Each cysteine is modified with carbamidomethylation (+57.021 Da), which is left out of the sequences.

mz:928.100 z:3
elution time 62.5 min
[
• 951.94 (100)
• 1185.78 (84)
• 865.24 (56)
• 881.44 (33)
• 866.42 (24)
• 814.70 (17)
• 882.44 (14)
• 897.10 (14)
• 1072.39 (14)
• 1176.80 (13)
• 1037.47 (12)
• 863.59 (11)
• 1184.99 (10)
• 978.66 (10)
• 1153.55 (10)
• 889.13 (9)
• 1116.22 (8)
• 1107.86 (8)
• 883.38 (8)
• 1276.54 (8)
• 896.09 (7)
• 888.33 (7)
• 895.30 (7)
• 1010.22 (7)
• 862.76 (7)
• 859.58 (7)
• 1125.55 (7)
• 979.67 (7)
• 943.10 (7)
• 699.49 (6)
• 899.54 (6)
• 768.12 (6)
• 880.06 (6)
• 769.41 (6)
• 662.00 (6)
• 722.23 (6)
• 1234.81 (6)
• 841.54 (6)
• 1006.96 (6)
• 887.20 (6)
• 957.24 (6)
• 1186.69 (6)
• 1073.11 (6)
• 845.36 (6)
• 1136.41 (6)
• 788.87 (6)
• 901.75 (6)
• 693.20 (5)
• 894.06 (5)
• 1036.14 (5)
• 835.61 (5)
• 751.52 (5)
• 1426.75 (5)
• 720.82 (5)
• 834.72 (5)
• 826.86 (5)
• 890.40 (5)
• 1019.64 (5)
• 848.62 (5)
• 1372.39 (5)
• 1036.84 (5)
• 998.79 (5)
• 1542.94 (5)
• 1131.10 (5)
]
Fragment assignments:
865.24: y7
1125.55: y9 +M(+15.99)L
859.58: y14^2
1072.39: y19^2
1184.99: y21^2 +PE
1234.81: y22^2 +V
881.44: b9
863.59: b9-18
1037.47: a11
978.66: b10 or y8
866.42: y7 isotope
882.44: b9 isotope
ID: SINVPEAGLPSDDFTNM(+15.99)LPSQNYEK
Match confidence: 90%
Not ruled out: none in contention
Modifications: oxidation on M17
Molecular formula: C120H184N30O44S
Monoisotopic mass: 2781.2803 Da
Neutral mass: 2781.278 Da
Stretches of unproven order: S1-N3, P5-E6, A7-L9, P10-S11, D12-N16, M17-L18, P19-K25

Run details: Organisms in this study: Mus musculus and Rattus norvegicus. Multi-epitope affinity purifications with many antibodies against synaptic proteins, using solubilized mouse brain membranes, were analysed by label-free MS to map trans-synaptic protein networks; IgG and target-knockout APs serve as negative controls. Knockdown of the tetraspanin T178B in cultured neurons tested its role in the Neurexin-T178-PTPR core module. Recorded for this sample: material: brain membrane fraction; treatment: affinity purification with anti-NRX1A; method: Orbitrap Elite, CID top10. Proteolysis: trypsin. Fragmentation mode: CID. Fragment tolerance: 0.5 m/z.